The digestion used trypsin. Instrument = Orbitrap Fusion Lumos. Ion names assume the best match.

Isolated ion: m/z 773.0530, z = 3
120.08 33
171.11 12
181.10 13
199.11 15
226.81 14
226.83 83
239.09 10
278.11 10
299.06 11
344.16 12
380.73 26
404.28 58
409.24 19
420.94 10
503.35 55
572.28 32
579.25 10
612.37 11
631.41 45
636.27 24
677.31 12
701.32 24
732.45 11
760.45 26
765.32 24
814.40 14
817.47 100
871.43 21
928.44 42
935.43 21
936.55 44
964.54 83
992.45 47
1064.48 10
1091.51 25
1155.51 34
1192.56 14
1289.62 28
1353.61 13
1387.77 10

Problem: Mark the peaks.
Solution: 579.25 (y5), 636.27 (y6), 765.32 (y7), 935.43 (y9), 992.45 (y10), 1155.51 (y11), 1353.61 (y13), 677.31 (y13^2+), 404.28 (b1), 503.35 (b2), 631.41 (b3), 760.45 (b4), 817.47 (b5), 964.54 (b6), 572.28 (y6-CH4SO), 701.32 (y7-CH4SO), 814.40 (y8-CH4SO), 871.43 (y9-CH4SO), 928.44 (y10-CH4SO), 1091.51 (y11-CH4SO), 1192.56 (y12-CH4SO), 1289.62 (y13-CH4SO), 732.45 (a4), 936.55 (a6), 171.11 (int(GL)), 181.10 (int(PT-H2O)), 199.11 (int(PT)), 278.11 (int(YGG)), 120.08 (imm F)

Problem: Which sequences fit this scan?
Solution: [TMTpro]-VVQEGFPTYGGLEGGAM[Oxidation]ER
Confidence: 0.99